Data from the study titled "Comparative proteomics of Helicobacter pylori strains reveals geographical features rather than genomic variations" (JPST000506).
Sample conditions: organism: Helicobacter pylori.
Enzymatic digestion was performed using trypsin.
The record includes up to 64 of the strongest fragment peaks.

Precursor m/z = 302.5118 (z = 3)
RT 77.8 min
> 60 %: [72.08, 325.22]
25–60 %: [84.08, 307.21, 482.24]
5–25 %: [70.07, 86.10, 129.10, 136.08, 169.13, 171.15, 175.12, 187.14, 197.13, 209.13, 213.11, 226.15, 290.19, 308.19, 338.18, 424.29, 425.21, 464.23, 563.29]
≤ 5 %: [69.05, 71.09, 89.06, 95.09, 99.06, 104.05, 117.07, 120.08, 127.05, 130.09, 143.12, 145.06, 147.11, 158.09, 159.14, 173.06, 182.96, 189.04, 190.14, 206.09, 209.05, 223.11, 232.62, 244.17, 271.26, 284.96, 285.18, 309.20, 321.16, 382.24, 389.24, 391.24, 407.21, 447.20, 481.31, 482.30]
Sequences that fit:
* KPVVGSYR (near certain, 99%)
Modified residues: none | Elemental formula: C41H68N12O11 | Calculated monoisotopic mass: 904.5131 Da | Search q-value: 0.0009
Peak annotations: 70.07 is Imm-P | 72.08 is Imm-V | 84.08 is Imm-K-NH3 | 117.07 is internal GS-CO | 127.05 is internal GS-H2O | 136.08 is Imm-Y | 145.06 is internal GS | 158.09 is y1-NH3 | 169.13 is internal PV-CO | 175.12 is y1 | 197.13 is internal PV | 209.13 is b2-NH3 | 213.11 is y3++ | 226.15 is b2 | 232.62 is y4-H2O++ | 307.21 is b3-H2O | 321.16 is y2-NH3 | 325.22 is b3 | 338.18 is y2 | 407.21 is y3-H2O | 424.29 is b4 | 425.21 is y3 | 464.23 is y4-H2O | 481.31 is b5 | 482.24 is y4 | 563.29 is y5-H2O